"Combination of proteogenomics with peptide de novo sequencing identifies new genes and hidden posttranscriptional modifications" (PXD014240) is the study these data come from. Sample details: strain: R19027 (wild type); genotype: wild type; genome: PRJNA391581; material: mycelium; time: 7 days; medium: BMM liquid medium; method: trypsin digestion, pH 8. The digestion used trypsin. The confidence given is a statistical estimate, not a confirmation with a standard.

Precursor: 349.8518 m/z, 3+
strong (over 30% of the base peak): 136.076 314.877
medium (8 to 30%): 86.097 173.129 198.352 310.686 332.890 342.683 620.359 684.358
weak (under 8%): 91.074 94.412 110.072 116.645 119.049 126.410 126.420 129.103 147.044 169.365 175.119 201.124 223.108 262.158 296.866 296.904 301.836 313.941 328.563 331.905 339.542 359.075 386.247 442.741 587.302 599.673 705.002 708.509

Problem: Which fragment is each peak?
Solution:
86.097  immonium L/I
110.072  immonium H
136.076  immonium Y
175.119  y1
223.108  a2
310.686  y5-CH4SO++
342.683  y5++
386.247  y3-CH4SO
442.741  y7++
587.302  y4
620.359  y5-CH4SO
684.358  y5

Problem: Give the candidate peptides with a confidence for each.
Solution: YSLPHM(ox)KR
Confidence: confident

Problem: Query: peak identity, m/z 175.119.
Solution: The peak at m/z 175.119 is assigned to y1, which represents the last residue (R), charge 1+.

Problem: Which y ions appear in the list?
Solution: y1, y4, y5 and y7.